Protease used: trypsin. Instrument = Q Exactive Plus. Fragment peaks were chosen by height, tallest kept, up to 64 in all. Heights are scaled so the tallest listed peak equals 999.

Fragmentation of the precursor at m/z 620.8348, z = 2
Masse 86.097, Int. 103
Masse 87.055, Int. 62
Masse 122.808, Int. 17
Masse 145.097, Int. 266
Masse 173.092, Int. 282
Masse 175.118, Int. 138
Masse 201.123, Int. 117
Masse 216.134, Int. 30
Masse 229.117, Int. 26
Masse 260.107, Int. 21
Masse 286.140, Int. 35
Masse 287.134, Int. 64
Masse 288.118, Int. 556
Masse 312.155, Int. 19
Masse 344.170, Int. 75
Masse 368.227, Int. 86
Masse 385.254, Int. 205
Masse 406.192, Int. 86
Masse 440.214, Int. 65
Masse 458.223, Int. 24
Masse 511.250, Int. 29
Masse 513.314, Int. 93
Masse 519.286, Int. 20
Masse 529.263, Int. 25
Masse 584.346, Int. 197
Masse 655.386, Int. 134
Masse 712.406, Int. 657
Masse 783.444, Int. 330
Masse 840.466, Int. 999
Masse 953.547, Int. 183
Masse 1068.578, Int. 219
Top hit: TAN(deam)LGAGAAQPLR
Probability correct: 99%
Monoisotopic mass: 1239.6571 Da; Error: -1.7 ppm; Backbone bonds with an ion: 10 of 12; Stretches of unproven order: T1-A2, P11-L12
Fragment annotation:
* 175.118 = y1+
* 385.254 = y3+
* 513.314 = y4+
* 584.346 = y5+
* 655.386 = y6+
* 712.406 = y7+
* 783.444 = y8+
* 840.466 = y9+
* 953.547 = y10+
* 1068.578 = y11+
* 173.092 = b2+
* 288.118 = b3+
* 458.223 = b5+
* 529.263 = b6+
* 368.227 = y3-NH3+
* 440.214 = b5-H2O+
* 511.250 = b6-H2O+
* 145.097 = a2+
* 201.123 = N(deam)L-CO internal
* 229.117 = N(deam)L internal
* 286.140 = N(deam)LG internal
* 86.097 = immonium L/I